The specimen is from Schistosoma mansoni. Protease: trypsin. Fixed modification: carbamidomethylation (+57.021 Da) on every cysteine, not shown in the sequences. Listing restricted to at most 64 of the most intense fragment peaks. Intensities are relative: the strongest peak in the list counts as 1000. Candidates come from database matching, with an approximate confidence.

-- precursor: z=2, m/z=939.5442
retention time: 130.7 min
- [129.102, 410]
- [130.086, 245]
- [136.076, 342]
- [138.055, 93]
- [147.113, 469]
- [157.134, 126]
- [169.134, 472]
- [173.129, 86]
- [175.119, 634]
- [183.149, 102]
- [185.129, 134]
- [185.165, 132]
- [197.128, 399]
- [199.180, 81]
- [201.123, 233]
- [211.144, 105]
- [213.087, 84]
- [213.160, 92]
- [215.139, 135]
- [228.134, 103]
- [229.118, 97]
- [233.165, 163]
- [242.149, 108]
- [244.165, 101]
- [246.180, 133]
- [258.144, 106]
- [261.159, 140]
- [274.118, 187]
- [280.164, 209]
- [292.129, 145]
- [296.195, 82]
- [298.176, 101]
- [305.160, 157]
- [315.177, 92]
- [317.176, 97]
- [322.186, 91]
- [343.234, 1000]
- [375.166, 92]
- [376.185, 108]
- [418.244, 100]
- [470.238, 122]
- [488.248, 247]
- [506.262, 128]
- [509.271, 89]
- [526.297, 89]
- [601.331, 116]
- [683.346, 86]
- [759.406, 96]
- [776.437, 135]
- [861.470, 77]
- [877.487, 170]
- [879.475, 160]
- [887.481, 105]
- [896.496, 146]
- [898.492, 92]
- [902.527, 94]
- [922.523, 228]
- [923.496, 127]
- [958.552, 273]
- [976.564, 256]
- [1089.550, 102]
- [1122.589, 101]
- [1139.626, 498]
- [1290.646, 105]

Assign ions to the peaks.
147.113 [y1], 246.180 [y2], 343.234 [y3], 902.527 [y8], 185.129 [b2], 526.297 [b5], 776.437 [b7], 877.487 [b8], 976.564 [b9], 1139.626 [b10], 129.102 [y1-H2O], 130.086 [y1-NH3], 509.271 [b5-NH3], 759.406 [b7-NH3], 958.552 [b9-H2O], 1122.589 [b10-NH3], 157.134 [a2], 280.164 [int PLS-H2O], 296.195 [int VPV], 298.176 [int PLS], 136.076 [Imm-Y]

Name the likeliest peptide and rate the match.
ALLNNLHTVYPLSVPVK (confidence 99%)

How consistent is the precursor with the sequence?
Calculated m/z 939.5460 implies an error of -1.9 ppm.

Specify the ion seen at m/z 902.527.
At m/z 902.527 the ion is y8, which denotes the last 8 residues (YPLSVPVK), charge 1+.

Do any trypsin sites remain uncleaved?
Zero.

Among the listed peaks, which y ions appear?
y1, y2, y3 and y8.